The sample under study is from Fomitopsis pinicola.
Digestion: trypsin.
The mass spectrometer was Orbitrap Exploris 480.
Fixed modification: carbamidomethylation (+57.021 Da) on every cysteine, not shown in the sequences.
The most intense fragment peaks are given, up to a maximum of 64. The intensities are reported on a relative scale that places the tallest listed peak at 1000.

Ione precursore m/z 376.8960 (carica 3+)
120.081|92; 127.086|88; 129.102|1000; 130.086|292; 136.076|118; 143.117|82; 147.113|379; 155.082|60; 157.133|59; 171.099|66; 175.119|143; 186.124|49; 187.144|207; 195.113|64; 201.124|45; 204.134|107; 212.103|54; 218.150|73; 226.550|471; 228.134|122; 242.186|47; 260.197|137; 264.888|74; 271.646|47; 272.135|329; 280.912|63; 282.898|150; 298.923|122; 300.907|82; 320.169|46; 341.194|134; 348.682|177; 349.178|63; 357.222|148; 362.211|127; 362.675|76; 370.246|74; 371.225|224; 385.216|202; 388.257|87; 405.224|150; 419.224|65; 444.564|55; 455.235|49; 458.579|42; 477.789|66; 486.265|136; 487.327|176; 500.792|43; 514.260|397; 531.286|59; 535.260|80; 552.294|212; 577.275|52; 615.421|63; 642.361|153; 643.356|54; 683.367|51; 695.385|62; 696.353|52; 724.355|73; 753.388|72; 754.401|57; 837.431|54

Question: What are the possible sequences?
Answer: RDLEKVQLK (confidence 99%)

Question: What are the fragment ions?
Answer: {"147.113": "y1+", "260.197": "y2+", "388.257": "y3+", "487.327": "y4+", "615.421": "y5+", "272.135": "b2+", "385.216": "b3+", "514.260": "b4+", "642.361": "b5+", "129.102": "y1-H2O+", "130.086": "y1-NH3+", "242.186": "y2-H2O+", "370.246": "y3-H2O+", "477.789": "y8-H2O++", "362.211": "b6-H2O++", "357.222": "a3+", "486.265": "a4+", "371.225": "precursor-NH3+++"}